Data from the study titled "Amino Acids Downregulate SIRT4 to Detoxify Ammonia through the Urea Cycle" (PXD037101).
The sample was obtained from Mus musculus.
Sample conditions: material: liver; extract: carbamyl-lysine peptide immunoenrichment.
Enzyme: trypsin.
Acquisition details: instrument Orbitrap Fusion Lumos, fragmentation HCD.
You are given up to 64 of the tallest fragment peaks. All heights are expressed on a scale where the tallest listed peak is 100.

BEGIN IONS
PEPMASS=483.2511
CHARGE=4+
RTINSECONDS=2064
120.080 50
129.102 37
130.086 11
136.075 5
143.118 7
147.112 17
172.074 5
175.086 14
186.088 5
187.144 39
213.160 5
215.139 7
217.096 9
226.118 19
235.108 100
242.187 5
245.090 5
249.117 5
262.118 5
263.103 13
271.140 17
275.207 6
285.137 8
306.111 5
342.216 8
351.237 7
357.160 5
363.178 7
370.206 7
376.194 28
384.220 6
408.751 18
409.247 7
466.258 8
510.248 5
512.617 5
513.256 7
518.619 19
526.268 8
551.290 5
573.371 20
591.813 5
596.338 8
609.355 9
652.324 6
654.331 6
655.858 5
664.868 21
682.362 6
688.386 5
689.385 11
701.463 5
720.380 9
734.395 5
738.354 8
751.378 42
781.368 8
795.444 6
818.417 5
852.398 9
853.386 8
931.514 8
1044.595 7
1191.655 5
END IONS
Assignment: DFNPQHFLDDKGQLKK
Confidence: very high, 99%
PTMs: none
Chemical formula: C87H132N24O26
Monoisotopic mass: 1928.9745 Da
Mass error: +0.4 ppm
Intensity explained: 56%
Bond coverage: 11 of 15
Measured neutral mass: 1928.975 Da
Fragment ions: 120.080 = imm. F, 129.102 = y(1)-H2O, 130.086 = y(1)-NH3, 147.112 = y(1), 186.088 = internal-GQ, 226.118 = internal-PQ, 235.108 = a(2), 242.187 = internal-LK, 245.090 = b(2)-H2O, 262.118 = internal-FN, 263.103 = b(2), 275.207 = y(2), 351.237 = y(6)^2, 363.178 = internal-PQH, 408.751 = y(7)^2, 466.258 = y(8)^2, 510.248 = internal-PQHF, 518.619 = y(13)^3, 573.371 = y(5), 596.338 = y(10)^2, 655.858 = y(11)-H2O^2, 664.868 = y(11)^2, 701.463 = y(6), 720.380 = y(12)-NH3^2, 738.354 = internal-PQHFLD, 931.514 = y(8), 1044.595 = y(9), 1191.655 = y(10)